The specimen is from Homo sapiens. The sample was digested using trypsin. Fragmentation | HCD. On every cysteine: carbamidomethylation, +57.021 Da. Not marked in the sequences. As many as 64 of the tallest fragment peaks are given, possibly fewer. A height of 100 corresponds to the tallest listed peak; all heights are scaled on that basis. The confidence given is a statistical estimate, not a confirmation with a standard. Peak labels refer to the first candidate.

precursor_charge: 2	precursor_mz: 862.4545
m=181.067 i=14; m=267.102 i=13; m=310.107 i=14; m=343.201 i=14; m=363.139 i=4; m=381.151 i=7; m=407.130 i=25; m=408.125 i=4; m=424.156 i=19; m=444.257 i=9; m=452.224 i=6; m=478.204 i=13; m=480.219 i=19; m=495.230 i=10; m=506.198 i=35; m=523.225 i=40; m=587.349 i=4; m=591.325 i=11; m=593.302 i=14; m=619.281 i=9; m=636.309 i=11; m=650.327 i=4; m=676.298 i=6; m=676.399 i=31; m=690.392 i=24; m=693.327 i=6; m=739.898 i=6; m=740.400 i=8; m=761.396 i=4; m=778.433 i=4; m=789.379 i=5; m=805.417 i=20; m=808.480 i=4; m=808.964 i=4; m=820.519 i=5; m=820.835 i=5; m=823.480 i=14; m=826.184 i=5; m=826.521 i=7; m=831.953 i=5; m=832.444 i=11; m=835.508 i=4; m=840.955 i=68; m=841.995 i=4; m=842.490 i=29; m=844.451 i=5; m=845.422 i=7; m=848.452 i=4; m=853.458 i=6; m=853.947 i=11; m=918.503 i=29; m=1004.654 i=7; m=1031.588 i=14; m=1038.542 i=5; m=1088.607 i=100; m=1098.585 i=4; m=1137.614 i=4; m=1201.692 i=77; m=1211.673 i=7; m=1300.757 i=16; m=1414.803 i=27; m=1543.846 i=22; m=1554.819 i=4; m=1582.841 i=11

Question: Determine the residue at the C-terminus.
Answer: R (arginine).

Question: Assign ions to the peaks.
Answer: 407.130 b3-NH3+ | 424.156 b3+ | 444.257 y4+ | 495.230 a4+ | 506.198 b4-NH3+ | 523.225 b4+ | 591.325 y5+ | 619.281 b5-NH3+ | 636.309 b5+ | 676.298 b6-NH3+ | 690.392 y6+ | 693.327 b6+ | 805.417 y7+ | 853.458 p-H2O++ | 853.947 p-NH3++ | 918.503 y8+ | 1031.588 y9+ | 1088.607 y10+ | 1201.692 y11+ | 1300.757 y12+ | 1414.803 y13+ | 1543.846 y14+

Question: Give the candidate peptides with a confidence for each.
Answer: (carb)-HENVIGLLDVFTPAR - 0.99

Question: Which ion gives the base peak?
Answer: m/z: 1088.607 | Ion: y10+ | Description: the last 10 residues (GLLDVFTPAR), charge 1+

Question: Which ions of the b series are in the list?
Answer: b3, b4, b5 and b6.

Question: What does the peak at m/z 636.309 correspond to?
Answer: m/z 636.309 = b5+; the first 5 residues (HENVI), charge 1+.